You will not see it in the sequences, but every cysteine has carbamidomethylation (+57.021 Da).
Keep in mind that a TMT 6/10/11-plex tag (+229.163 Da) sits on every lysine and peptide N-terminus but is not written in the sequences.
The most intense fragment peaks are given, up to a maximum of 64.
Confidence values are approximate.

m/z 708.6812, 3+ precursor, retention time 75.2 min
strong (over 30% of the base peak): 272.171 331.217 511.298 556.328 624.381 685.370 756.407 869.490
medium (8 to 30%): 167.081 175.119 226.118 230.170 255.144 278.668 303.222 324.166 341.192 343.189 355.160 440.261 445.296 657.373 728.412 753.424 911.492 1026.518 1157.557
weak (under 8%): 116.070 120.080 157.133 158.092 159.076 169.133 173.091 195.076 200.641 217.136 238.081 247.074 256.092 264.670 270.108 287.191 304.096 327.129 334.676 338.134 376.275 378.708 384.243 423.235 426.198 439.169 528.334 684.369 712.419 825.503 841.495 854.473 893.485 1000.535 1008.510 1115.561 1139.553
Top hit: TPQEAIMDGTEIAVS[Phospho]PR [confident]
Formula: C84[13C]4H148N22[15N]O33PS
Calculated mass: 2123.0173 Da
Precursor mass error: +2.1 ppm
Matched intensity: 79%
Protein match: E3 ubiquitin-protein ligase RING1 (RING1, Q06587)
Protein positions: 24-40
Protein's organism: Homo sapiens
Neutral mass: 2123.022 Da
Stretches of unproven order: P2-Q3, G9-V14
What each peak is: 175.119 [y1] | 272.171 [y2] | 439.169 [y3] | 331.217 [b1] | 556.328 [b3] | 685.370 [b4] | 756.407 [b5] | 869.490 [b6] | 1000.535 [b7] | 1115.561 [b8] | 158.092 [y1-NH3] | 255.144 [y2-NH3] | 341.192 [y3-H3PO4] | 440.261 [y4-H3PO4] | 511.298 [y5-H3PO4] | 624.381 [y6-H3PO4] | 753.424 [y7-H3PO4] | 854.473 [y8-H3PO4] | 911.492 [y9-H3PO4] | 1026.518 [y10-H3PO4] | 1157.557 [y11-H3PO4] | 303.222 [a1] | 528.334 [a3] | 657.373 [a4] | 728.412 [a5] | 841.495 [a6] | 159.076 [int(GT)] | 226.118 [int(PQ)] | 247.074 [int(MD)] | 304.096 [int(MDG)] | 355.160 [int(PQE)] | 426.198 [int(PQEA)] | 230.170 [intact tag]

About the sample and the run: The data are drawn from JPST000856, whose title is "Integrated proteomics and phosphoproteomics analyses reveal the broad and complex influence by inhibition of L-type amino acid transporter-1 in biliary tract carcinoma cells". Sample: Homo sapiens. Recorded for this sample: strain: KKU-100; material: biliary tract cancer cells; extract: IMAC phosphopeptide enrichment. Digested with trypsin. Analysis was carried out on Q Exactive.